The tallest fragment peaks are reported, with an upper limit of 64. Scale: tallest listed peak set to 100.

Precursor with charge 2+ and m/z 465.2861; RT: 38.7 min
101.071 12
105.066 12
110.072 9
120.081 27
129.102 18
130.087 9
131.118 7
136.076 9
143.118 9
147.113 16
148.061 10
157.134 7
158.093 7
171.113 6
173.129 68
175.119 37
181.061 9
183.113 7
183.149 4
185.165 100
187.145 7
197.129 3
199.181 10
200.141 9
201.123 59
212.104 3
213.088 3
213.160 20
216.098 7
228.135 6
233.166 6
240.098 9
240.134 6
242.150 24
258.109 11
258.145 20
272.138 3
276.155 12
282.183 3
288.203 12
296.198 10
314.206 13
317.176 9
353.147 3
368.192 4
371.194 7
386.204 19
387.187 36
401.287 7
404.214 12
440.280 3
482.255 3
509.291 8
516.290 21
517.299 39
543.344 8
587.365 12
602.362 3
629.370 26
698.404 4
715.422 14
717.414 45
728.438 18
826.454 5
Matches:
#1 VLSLLQEK, probability 0.95
Formula: C42H76N10O13 | Calculated monoisotopic mass: 928.5593 Da | Matched intensity: 41% | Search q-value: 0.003 | From protein: Monofunctional C1-tetrahydrofolate synthase, mitochondrial (Mthfd1l, Q3V3R1) | Measured neutral mass: 928.558 Da | Cleavage: one end was not made by the enzyme
Peaks accounted for:
| m/z | ion |
|---|---|
| 101.07 | immonium Q |
| 129.10 | y_1-H2O |
| 130.09 | y_1-NH3 |
| 147.11 | y_1 |
| 185.17 | a_2 |
| 213.16 | b_2 |
| 258.15 | y_2-H2O |
| 276.16 | y_2 |
| 282.18 | b_3-H2O |
| 296.20 | internal LSL-H2O |
| 314.21 | internal LSL |
| 371.19 | internal LQE |
| 386.20 | y_3-H2O |
| 387.19 | y_3-NH3 |
| 404.21 | y_3 |
| 517.30 | y_4 |
| 717.41 | y_6 |

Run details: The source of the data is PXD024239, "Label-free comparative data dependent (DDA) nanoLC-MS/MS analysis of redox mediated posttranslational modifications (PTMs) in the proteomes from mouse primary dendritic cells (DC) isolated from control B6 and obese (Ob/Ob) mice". The sample analysed here came from Mus musculus. The digestion used trypsin. The instrument was Q Exactive HF.